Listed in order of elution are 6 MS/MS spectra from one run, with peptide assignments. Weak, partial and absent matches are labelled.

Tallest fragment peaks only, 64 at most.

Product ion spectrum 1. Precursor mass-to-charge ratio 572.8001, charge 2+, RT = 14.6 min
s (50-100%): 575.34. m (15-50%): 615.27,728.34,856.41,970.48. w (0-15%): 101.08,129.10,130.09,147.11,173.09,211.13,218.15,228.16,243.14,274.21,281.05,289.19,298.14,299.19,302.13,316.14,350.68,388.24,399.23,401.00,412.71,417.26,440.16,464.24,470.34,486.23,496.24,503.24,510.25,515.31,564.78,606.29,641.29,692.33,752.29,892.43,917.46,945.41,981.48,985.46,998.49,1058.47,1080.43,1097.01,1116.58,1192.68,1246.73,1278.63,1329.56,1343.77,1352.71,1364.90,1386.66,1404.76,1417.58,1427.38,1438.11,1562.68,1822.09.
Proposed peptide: ARE[Methyl]DELQAAK
Confidence: 65%
Could also be: ARED[Methyl]ELQAAK [25%]; something else [10%]
Identified fragments (first sequence):
147.11 y1
218.15 y2
289.19 y3
486.23 b4
615.27 b5
856.41 b7
917.46 y8
998.49 b9

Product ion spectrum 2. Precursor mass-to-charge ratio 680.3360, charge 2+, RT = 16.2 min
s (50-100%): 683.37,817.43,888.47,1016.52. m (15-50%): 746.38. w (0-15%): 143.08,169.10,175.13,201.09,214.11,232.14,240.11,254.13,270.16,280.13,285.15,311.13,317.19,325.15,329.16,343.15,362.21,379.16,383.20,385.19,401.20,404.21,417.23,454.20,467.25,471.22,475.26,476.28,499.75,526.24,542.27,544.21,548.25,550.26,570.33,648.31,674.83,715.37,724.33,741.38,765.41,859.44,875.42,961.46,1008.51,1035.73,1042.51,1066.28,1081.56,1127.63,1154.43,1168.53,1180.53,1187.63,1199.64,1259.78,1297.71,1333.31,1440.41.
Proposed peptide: AAAEQAAAEATQAR via the M+1 peak
Confidence: 99%
Could also be: -
Identified fragments:
143.08 b2
214.11 b3
325.15 b4-H2O
343.15 b4
454.20 b5-NH3
471.22 b5
475.26 y4
499.75 y10-H2O 2+
746.38 y7
817.43 y8
888.47 y9
1016.52 y10

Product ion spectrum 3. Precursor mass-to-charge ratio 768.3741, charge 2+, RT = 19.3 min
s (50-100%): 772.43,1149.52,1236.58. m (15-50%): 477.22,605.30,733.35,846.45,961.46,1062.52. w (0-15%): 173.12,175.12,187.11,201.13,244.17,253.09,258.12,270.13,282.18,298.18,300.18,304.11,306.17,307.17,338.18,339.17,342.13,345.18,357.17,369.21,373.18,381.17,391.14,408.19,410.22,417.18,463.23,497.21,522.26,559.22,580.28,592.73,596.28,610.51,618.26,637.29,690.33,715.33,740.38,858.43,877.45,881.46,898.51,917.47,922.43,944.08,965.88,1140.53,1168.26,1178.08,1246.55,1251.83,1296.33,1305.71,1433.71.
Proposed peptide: none found

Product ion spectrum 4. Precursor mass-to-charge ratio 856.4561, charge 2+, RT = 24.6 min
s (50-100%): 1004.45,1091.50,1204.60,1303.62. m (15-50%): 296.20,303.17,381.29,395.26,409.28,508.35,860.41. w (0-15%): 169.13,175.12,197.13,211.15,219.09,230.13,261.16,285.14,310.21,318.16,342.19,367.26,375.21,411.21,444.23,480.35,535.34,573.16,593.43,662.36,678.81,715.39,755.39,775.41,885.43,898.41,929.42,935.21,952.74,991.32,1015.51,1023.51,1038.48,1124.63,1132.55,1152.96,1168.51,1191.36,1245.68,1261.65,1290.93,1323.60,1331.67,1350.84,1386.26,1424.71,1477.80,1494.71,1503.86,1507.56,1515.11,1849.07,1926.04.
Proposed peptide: IPVVVISGSPTTE[Methyl]DQR
Confidence: 25%
Could also be: IPVVVISGSPTTED[Methyl]QR [10%]; something else [65%]
Identified fragments (first sequence):
169.13 internal PV-CO
175.12 y1
197.13 internal PV
296.20 internal PVV
303.17 y2
381.29 a4
395.26 internal PVVV
409.28 b4
508.35 b5
860.41 y7
929.42 y8-H2O
1004.45 y9
1091.50 y10
1204.60 y11

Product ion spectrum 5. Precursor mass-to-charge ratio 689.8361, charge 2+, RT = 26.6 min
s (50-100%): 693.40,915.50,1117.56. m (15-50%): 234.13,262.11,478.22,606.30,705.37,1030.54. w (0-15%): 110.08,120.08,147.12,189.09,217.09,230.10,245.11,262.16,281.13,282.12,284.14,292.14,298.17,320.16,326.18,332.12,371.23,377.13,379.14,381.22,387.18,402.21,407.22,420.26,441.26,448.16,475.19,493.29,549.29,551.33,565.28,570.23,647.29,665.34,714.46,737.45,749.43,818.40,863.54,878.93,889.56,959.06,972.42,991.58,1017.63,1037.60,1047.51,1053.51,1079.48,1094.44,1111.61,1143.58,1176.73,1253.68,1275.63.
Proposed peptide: none found

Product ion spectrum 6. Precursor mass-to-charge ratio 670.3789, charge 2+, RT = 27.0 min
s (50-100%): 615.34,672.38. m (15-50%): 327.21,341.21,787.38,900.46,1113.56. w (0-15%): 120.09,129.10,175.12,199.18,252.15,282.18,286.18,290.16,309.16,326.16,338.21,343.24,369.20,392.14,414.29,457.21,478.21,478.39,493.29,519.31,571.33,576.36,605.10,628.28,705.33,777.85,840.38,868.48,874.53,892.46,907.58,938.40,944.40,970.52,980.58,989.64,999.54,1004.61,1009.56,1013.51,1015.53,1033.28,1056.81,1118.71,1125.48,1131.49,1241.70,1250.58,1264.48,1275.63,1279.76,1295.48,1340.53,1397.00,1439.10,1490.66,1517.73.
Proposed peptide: no peptide assigned

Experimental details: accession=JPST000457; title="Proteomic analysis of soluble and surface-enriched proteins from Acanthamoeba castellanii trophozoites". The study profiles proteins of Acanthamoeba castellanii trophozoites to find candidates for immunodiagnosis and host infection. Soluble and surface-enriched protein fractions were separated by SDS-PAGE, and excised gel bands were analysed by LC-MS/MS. Digestion: trypsin.